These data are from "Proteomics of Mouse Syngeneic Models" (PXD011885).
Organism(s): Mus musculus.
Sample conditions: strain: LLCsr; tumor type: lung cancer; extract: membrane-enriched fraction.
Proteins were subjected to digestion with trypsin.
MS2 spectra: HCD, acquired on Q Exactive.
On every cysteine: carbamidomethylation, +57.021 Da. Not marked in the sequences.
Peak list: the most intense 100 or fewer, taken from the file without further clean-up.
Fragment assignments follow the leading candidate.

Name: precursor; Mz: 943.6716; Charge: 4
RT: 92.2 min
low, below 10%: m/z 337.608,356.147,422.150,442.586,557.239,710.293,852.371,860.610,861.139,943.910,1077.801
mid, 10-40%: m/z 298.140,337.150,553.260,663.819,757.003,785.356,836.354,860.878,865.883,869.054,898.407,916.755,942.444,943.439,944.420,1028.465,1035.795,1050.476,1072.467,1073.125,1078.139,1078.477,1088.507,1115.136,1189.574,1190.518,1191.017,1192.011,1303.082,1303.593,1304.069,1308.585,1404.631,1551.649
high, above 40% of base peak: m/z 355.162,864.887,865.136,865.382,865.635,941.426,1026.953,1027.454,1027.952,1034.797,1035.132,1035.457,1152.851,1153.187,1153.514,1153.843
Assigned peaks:
ion	m/z
y(4)	557.24
y(8)	941.43
y(9)	1088.51
y(10)	1189.57
y(11)++	663.82
y(13)++	785.36
y(15)++	898.41
y(17)++	1026.95
y(20)++	1190.52
y(22)++	1303.08
y(22)+++	869.05
y(28)+++	1077.80
y(30)+++	1152.85
y(30)++++	864.89
b(28)++	1551.65
b(28)+++	1034.80
b(29)+++	1072.47
y(11)-H2O	1308.59
b(3)-H2O	298.14
internal-EPQ-H2O	337.15
internal-EPQ	355.16
internal-EPE	356.15
internal-PKPDD	553.26
y(30)++++ M+1	865.14
y(30)++++ M+2	865.38
y(30)++++ M+3	865.64
y(17)++ M+1	1027.45
y(17)++ M+2	1027.95
b(28)+++ M+1	1035.13
b(28)+++ M+2	1035.46
b(28)+++ M+3	1035.80
y(30)+++ M+1	1153.19
y(30)+++ M+2	1153.51
y(30)+++ M+3	1153.84
y(20)++ M+1	1191.02
y(22)++ M+1	1303.59
What it could be:
* VSEPQEPEEAAPKPDDPCPEGWHTFPSSLSCYK (highly likely)
Molecular formula: C165H239N41O57S2
Calculated mass: 3770.6505 Da
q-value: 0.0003
Order taken from the database: V1-E3, P4-Q5, E6-A11, P12-K13, P14-D16, P17-C18, P19-E20, G21-W22, P26-S28, S30-K33